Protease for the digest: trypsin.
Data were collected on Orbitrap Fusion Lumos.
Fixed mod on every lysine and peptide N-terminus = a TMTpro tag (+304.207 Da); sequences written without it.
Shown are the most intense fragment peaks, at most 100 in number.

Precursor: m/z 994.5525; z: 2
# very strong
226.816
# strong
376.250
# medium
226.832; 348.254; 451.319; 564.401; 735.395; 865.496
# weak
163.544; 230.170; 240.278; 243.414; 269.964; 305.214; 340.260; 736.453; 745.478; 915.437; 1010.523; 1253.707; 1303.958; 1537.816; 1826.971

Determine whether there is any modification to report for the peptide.
No reportable modification.

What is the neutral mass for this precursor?
It is 1987.090 Da, since (m/z − 1.00728) × 2 gives that value.

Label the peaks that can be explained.
y1 +K (451.319) | y2 +I (564.401) | y4 +GD (736.453) | y5 +E (865.496) | y8 +QFL (1253.707) | b1 +A (376.250) | b4 +PFD (735.395) | b6 +QF (1010.523) | a1 (348.254) | tag ion (305.214)

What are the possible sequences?
APFDQFLEGDIK (prob. 99%)